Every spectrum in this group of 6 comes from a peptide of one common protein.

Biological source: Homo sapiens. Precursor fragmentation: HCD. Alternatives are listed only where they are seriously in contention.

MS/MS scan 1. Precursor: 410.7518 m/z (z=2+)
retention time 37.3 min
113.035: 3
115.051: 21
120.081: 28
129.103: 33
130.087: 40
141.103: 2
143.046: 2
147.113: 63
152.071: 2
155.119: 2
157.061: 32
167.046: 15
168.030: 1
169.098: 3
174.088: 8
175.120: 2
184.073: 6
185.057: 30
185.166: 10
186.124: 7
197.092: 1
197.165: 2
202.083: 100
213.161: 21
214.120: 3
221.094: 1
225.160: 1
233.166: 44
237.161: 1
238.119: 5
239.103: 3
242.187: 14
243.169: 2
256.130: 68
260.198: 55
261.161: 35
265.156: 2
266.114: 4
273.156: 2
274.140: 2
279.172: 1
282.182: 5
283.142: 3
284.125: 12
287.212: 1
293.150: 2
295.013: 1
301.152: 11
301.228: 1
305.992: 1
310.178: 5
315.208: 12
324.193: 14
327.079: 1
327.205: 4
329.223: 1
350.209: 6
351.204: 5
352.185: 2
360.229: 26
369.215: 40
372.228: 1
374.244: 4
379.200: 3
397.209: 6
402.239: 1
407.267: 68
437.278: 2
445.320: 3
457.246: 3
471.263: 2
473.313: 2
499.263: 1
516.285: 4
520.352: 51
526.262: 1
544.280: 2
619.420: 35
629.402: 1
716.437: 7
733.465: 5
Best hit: SNVLFLK
Probability correct: 99%
Peak labels: immonium F 120.081; y1-H2O 129.103; y1-NH3 130.087; y1 147.113; a2 174.088; b2-H2O 184.073; b2-NH3 185.057; internal VL-CO 185.166; internal NV-CO 186.124; b2 202.083; internal VL 213.161; internal NV 214.120; internal LF-CO 233.166; y2-H2O 242.187; y2-NH3 243.169; y2 260.198; internal LF 261.161; a3 273.156; b3-H2O 283.142; b3-NH3 284.125; b3 301.152; internal NVL 327.205; internal VLF 360.229; internal LFL 374.244; b4-NH3 397.209; precursor-NH3 2+ 402.239; y3 407.267; internal VLFL 473.313; y4 520.352; b5-NH3 544.280; y5 619.420; y6-NH3 716.437; y6 733.465

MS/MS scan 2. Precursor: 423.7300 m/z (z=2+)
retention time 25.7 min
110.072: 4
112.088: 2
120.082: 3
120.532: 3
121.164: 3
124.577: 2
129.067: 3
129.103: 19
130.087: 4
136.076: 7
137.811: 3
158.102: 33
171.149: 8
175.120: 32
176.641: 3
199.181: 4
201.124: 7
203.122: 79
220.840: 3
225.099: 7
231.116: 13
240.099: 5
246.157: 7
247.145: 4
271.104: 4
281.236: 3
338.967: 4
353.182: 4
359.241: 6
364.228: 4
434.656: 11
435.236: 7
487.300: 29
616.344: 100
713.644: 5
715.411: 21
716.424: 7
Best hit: MVEQLAR
Probability correct: 99%
Peak labels: immonium R-NH3 112.088; y1 175.120; a2 203.122; b2 231.116; y2 246.157; y3 359.241; y4 487.300; y5 616.344; y6 715.411

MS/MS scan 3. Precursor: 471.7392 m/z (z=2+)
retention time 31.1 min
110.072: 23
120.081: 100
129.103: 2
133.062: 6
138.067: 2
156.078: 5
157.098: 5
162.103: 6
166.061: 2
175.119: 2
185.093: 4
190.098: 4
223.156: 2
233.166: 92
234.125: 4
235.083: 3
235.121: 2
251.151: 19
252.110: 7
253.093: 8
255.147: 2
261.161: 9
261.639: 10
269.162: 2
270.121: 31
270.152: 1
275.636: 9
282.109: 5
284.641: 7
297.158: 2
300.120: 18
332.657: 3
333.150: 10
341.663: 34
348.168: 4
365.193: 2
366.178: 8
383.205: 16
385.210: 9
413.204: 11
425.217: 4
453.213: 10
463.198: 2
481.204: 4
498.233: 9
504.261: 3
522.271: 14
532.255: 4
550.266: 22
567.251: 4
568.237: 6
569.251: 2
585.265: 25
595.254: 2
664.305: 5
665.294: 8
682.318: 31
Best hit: FLPSDLHN
Probability correct: 99%
Peak labels: immonium H 110.072; immonium F 120.081; y1 133.062; internal PS-CO 157.098; internal PS 185.093; internal LH-CO 223.156; a2 233.166; internal LH 251.151; y2-H2O 252.110; y2-NH3 253.093; b2 261.161; y2 270.121; internal PSD-H2O 282.109; internal PSD 300.120; y6-H2O 2+ 332.657; y6-NH3 2+ 333.150; y6 2+ 341.663; y3-H2O 365.193; y3-NH3 366.178; y3 383.205; internal LPSD 413.204; internal SDLH 453.213; y4-NH3 481.204; y4 498.233; internal PSDLH 550.266; y5-H2O 567.251; y5-NH3 568.237; y5 585.265; y6-H2O 664.305; y6-NH3 665.294; y6 682.318

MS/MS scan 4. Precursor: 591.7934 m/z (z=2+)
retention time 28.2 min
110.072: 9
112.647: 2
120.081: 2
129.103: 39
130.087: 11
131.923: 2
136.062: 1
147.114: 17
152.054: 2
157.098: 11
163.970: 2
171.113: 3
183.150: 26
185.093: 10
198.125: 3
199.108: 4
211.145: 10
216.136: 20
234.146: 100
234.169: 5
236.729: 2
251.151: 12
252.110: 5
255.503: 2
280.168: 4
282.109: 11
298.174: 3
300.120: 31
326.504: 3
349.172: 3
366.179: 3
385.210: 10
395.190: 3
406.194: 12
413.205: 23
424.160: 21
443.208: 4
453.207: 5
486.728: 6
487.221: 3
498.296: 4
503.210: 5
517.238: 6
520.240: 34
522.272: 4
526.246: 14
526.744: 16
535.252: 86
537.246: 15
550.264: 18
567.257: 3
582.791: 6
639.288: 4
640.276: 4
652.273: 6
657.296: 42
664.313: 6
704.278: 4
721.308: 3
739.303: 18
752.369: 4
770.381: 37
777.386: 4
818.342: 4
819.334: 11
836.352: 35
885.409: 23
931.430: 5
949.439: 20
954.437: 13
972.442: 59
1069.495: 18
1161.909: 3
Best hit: LPSDLHNGDSK
Probability correct: 99%
Peak labels: immonium H 110.072; y1-H2O 129.103; y1-NH3 130.087; y1 147.114; internal PS-CO 157.098; a2 183.150; internal PS 185.093; b2 211.145; y2-H2O 216.136; y2 234.146; internal LH 251.151; y5-NH3 2+ 252.110; b3-H2O 280.168; internal PSD-H2O 282.109; b3 298.174; internal PSD 300.120; y3 349.172; internal DLH 366.179; a4 385.210; b4-H2O 395.190; y4 406.194; b4 413.205; internal HNGD 424.160; y8 2+ 443.208; y9 2+ 486.728; y5-NH3 503.210; y5 520.240; y10-H2O 2+ 526.246; y10-H2O 2+ iso1 526.744; y10 2+ 535.252; internal PSDLH 550.264; precursor-H2O 2+ 582.791; y6-H2O 639.288; y6-NH3 640.276; y6 657.296; y7-H2O 752.369; y7 770.381; b7 777.386; y8 885.409; b9-H2O 931.430; b9 949.439; y9-H2O 954.437; y9 972.442; y10 1069.495

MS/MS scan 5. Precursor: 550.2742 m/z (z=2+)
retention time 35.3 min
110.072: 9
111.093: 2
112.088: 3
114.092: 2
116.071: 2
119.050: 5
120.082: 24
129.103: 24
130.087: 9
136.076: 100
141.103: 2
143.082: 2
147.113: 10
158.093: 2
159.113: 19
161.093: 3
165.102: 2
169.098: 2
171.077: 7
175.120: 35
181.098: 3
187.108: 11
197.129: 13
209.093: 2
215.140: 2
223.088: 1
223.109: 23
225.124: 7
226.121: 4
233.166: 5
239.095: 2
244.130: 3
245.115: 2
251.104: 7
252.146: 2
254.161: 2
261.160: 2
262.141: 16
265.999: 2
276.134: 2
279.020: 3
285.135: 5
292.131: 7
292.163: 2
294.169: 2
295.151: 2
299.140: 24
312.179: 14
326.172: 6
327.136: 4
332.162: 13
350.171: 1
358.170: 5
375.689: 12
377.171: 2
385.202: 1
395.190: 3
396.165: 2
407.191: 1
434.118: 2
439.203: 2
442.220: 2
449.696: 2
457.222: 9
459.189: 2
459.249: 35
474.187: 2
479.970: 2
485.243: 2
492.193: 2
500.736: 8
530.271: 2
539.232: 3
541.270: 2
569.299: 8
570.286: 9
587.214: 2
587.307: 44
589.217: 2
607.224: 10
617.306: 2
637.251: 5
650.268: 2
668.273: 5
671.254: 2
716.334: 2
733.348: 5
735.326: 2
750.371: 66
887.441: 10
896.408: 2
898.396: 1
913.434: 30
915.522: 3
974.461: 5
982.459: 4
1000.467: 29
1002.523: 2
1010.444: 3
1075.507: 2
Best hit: VSYYQFHR
Probability correct: 99%
Peak labels: immonium H 110.072; immonium R-NH3 112.088; immonium F 120.082; immonium Y 136.076; y1-NH3 158.093; a2 159.113; b2-H2O 169.098; y1 175.120; b2 187.108; internal SY-CO 223.109; internal SY 251.104; internal QF 276.134; internal FH 285.135; internal YQ 292.131; y2-H2O 294.169; y2-NH3 295.151; internal YY-CO 299.140; y2 312.179; internal YY 327.136; b3-H2O 332.162; b3 350.171; y5 2+ 375.689; y3-NH3 442.220; y6 2+ 457.222; y3 459.249; y7 2+ 500.736; precursor-H2O 2+ 541.270; y4-H2O 569.299; y4-NH3 570.286; y4 587.307; y5-NH3 733.348; y5 750.371; y6-NH3 896.408; y6 913.434; y7-H2O 982.459; y7 1000.467

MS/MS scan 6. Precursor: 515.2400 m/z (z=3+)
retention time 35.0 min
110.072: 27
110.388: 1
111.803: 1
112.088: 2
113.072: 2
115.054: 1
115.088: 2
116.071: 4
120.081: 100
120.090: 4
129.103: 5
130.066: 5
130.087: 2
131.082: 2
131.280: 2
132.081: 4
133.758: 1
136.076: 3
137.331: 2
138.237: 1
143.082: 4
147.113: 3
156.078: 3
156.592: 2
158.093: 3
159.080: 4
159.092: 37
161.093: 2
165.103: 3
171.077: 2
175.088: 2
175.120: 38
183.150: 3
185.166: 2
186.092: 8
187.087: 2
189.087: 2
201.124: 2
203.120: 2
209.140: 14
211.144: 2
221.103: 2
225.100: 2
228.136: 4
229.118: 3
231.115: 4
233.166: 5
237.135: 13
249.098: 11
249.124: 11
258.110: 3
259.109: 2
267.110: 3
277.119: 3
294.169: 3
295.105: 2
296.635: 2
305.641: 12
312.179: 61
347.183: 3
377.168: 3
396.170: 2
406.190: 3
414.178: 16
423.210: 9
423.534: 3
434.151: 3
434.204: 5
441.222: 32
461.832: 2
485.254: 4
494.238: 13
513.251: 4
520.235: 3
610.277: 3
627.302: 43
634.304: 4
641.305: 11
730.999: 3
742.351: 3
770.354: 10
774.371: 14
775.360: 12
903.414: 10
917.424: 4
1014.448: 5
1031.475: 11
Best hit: FEHVQEFWEHR
Probability correct: 90%
Peak labels: immonium H 110.072; immonium R-NH3 112.088; immonium F 120.081; y2 2+ 156.592; y1-NH3 158.093; immonium W 159.092; y1 175.120; internal HV-CO 209.140; internal VQ 228.136; internal HV 237.135; internal EH-H2O 249.098; a2 249.124; internal QE 258.110; b2-H2O 259.109; internal EH 267.110; b2 277.119; y2-H2O 294.169; y4-NH3 2+ 305.641; y2 312.179; b6-NH3 2+ 377.168; b3-H2O 396.170; b3 414.178; y3-H2O 423.210; y3 441.222; a4 485.254; internal EHVQ 494.238; b4 513.251; y4-NH3 610.277; y4 627.302; y9 2+ 634.304; b5 641.305; a6 742.351; b6 770.354; y5 774.371; y6 903.414; b7 917.424; y7-NH3 1014.448; y7 1031.475

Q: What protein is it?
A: Sulfotransferase 4A1 (SULT4A1, Q9BR01).

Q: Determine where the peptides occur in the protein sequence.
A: FLPSDLHN (116-123), LPSDLHNGDSK (117-127), VSYYQFHR (140-147), FEHVQEFWEHR (176-186), SNVLFLK (189-195), MVEQLAR (206-212).

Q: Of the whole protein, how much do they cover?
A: In residues: 45 of 284, or 16%.